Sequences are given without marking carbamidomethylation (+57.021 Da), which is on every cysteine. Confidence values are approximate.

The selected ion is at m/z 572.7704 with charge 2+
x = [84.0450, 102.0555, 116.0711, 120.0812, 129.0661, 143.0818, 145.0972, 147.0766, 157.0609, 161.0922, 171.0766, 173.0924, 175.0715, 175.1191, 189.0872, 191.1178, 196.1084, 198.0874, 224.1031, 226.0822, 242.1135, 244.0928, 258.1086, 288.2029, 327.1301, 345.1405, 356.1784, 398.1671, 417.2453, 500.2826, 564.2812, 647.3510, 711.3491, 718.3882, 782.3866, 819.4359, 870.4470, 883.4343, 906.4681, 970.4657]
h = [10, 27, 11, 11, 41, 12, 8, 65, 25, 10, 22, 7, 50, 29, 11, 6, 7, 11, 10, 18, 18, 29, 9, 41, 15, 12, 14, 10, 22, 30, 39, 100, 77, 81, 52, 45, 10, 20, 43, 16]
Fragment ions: 175.1191 = y1 +R | 288.2029 = y2 +L | 417.2453 = y3 +E | 711.3491 = y5 +YM | 356.1784 = y5^2+ | 782.3866 = y6 +A | 883.4343 = y7 +T | 970.4657 = y8 +S | 175.0715 = b2 +SS | 157.0609 = b2-H2O | 244.0928 = b3-H2O | 345.1405 = b4-H2O | 147.0766 = a2 | 145.0972 = TA-CO internal | 161.0922 = ST-CO internal | 171.0766 = ST-H2O internal | 173.0924 = TA internal | 189.0872 = ST internal | 84.0450 = E-H2O immonium | 102.0555 = E immonium
Candidate: SSSTAYMELR [99%]
Modified residues: none | Molecular formula: C47H77N13O18S | Precursor mass error: +2.8 ppm | Explained intensity: 51% | Cleavages seen: 7 of 9 | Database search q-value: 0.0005

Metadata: The digestion used trypsin. MS2 spectra: CID, acquired on Q Exactive HF.